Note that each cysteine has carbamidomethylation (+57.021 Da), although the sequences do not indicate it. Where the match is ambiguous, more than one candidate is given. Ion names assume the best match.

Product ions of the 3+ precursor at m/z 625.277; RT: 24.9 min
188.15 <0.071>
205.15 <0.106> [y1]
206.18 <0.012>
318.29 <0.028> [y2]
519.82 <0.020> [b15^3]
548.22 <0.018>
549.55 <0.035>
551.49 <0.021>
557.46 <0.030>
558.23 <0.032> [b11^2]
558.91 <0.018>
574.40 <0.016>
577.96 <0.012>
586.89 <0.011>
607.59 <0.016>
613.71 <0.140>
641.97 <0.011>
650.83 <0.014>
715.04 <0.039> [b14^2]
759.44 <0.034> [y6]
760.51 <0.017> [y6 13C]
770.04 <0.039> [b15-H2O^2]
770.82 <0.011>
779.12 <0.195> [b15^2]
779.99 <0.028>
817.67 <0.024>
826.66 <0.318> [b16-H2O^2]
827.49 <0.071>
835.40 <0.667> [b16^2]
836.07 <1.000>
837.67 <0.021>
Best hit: AAQHGM(+15.99)DDDGTGQKQIW - probable
Modified residues: oxidation on M6; Chemical formula: C77H116N24O29S; Calculated monoisotopic mass: 1872.8061 Da; Matched intensity: 49%; Backbone bonds with an ion: 4 of 16; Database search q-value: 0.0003; From protein: Gelsolin (GSN, P06396); Protein's organism: Homo sapiens; Residues whose order the peaks leave open: A1-T11, G12-K14

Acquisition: Origin (species): Homo sapiens. Recorded for this sample: method: Orbitrap Fusion Lumos, chymotrypsin digest, CID. Digest: chymotrypsin. Fragmentation used: CID. The fragment scans are low resolution (about ±0.5 m/z).